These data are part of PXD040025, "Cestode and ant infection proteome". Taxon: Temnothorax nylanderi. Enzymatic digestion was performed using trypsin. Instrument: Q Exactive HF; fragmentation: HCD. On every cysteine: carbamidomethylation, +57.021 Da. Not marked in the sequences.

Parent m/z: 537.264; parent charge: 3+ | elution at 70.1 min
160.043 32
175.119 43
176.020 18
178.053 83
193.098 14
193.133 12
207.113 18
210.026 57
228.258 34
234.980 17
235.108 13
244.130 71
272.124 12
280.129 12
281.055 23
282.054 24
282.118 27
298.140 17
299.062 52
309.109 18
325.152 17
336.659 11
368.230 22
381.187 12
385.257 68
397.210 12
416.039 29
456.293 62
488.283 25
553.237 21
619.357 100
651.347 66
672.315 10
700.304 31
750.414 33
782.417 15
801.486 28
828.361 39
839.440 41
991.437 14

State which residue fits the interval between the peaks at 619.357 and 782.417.
Gap: 163.060 | Match: tyrosine (Y) | Residue mass: 163.063

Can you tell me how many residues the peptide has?
Residue count: 15.

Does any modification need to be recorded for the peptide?
Nope.

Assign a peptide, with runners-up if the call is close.
SGHVGDFAGYYAPIR (confident)

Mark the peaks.
y1: 175.119
y3^2: 193.133
int(YA-CO): 207.113
int(YA): 235.108
int(VGD): 272.124
b3: 282.118
y3-NH3: 368.230
b4: 381.187
y3: 385.257
y4: 456.293
b6: 553.237
y5: 619.357
a7: 672.315
b7: 700.304
y6: 782.417
b9: 828.361
y7: 839.440
b10: 991.437

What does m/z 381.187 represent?
Assignment for m/z 381.187: b4, i.e. the first 4 residues (SGHV), charge 1+.

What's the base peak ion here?
m/z 619.357: y5, the last 5 residues (YAPIR), charge 1+.